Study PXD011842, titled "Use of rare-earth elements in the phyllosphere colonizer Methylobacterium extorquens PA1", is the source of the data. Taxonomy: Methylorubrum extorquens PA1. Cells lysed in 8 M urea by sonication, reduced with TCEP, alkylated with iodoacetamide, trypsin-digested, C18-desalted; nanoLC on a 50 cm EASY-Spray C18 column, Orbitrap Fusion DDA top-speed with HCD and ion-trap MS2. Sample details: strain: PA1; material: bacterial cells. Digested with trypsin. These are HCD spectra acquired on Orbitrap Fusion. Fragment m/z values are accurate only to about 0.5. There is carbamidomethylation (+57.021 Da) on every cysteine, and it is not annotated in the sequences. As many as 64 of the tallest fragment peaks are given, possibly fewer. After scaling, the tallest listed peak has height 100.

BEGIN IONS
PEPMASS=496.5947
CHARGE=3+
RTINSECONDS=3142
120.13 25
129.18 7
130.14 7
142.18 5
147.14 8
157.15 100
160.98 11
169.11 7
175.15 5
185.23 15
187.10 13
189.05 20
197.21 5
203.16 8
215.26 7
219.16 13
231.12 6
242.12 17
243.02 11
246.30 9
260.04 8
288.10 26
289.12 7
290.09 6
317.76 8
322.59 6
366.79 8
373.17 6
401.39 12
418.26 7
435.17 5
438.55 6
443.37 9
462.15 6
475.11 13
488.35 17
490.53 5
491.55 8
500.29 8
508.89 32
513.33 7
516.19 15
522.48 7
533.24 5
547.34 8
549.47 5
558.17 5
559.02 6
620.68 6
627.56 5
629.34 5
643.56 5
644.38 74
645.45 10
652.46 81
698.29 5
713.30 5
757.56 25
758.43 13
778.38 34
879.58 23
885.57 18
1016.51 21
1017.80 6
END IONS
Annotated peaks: 147.14 y1+ +K | 418.26 y3+ +RD | 547.34 y4+ +E | 644.38 y5+ +P | 757.56 y6+ +L | 885.57 y7+ +Q | 443.37 y7++ | 1016.51 y8+ +M | 508.89 y8++ | 652.46 y11++ +GMV | 185.23 b2+ +AL | 242.12 b3+ +G | 373.17 b4+ +M | 129.18 y1-H2O+ | 130.14 y1-NH3+ | 401.39 y3-NH3+ | 157.15 a2+ | 645.45 y5+ 13C | 758.43 y6+ 13C
Proposed sequence: ALGMVMQLPERDK (very high)
Calculated monoisotopic mass: 1486.7636 Da | Precursor mass error: -0.9 ppm | Order not shown by the fragments: A1-L2, R11-D12